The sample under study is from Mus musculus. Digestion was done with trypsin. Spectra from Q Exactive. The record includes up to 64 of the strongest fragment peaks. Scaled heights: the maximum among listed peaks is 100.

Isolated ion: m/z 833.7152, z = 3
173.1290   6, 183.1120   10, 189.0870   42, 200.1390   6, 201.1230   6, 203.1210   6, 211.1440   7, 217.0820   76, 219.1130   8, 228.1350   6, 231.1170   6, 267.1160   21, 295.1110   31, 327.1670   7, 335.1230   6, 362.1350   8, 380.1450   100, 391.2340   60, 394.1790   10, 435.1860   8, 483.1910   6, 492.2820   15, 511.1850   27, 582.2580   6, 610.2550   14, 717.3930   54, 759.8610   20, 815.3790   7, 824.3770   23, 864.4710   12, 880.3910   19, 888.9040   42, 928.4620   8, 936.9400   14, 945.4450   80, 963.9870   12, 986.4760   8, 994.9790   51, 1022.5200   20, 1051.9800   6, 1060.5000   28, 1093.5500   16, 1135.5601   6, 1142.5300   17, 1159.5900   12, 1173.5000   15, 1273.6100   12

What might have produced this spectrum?
SEYMVIEEGGMNHSAFPQTPFK
Est. probability: 0.99

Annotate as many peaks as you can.
m/z 380.1450: b3
m/z 945.4450: y17^2+
m/z 217.0820: b2
m/z 391.2340: y3
m/z 717.3930: y6
m/z 994.9790: y18^2+
m/z 189.0870: a2
m/z 888.9040: y16^2+
m/z 295.1110: int YM
m/z 1060.5000: y19^2+
m/z 511.1850: b4
m/z 824.3770: y15^2+
m/z 267.1160: int YM-CO
m/z 759.8610: y14^2+
m/z 880.3910: y16-NH3^2+
m/z 492.2820: y4
m/z 610.2550: b5
m/z 936.9400: y17-NH3^2+
m/z 1159.5900: y10
m/z 394.1790: int YMV
m/z 219.1130: int AF
m/z 362.1350: b3-H2O
m/z 327.1670: int PQT
m/z 815.3790: y15-H2O^2+
m/z 203.1210: int MV-CO
m/z 231.1170: int MV
m/z 483.1910: a4
m/z 582.2580: a5
m/z 1051.9800: y19-NH3^2+

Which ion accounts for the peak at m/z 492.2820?
m/z 492.2820 is y4: the last 4 residues (TPFK), charge 1+.

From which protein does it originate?
Potassium voltage-gated channel subfamily A member 3 (Kcna3, P16390), residues 480 to 501.